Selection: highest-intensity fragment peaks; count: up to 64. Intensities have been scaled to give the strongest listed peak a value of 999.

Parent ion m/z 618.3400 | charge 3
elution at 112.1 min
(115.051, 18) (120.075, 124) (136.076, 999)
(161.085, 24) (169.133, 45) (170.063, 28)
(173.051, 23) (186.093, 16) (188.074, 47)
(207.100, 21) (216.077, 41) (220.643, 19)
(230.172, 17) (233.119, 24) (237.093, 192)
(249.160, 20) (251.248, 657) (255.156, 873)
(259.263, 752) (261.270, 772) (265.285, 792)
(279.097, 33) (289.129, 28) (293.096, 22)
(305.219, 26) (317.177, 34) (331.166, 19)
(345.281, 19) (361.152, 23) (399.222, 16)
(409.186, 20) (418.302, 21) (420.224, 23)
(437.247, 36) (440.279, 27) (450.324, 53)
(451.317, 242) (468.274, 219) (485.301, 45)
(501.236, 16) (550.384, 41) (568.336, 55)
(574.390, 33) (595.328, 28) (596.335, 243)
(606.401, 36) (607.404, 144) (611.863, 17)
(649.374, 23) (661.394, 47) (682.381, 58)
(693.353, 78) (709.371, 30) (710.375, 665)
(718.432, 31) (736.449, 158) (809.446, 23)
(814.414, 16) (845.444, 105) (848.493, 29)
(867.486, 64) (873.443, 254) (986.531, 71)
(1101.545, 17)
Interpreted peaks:
451.317	y1+
550.384	y2+
607.404	y3+
736.449	y4+
867.486	y5+
468.274	b1+
596.335	b2+
710.375	b3+
873.443	b4+
986.531	b5+
718.432	y4-H2O+
693.353	b3-NH3+
440.279	a1+
568.336	a2+
682.381	a3+
845.444	a4+
136.076	immonium Y
Matches:
1. (+304.21)-YQNYIMEGVK(+304.21) (prob. 0.99)
Modifications: a TMTpro tag on the N-terminus and a TMTpro tag on K10 | Formula: C72[13C]14H135N15[15N]4O23S | Calculated mass: 1852.0050 Da | Share of listed intensity explained: 40% | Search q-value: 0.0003

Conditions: Material from Cricetulus griseus was analysed. The sample: run type: fraction series; strain: CHO-K1 GS; material: cells; extract: tryptic peptides, high pH reversed-phase fraction; fraction: fraction 3. The protease used was trypsin. Spectra were acquired on timsTOF Pro.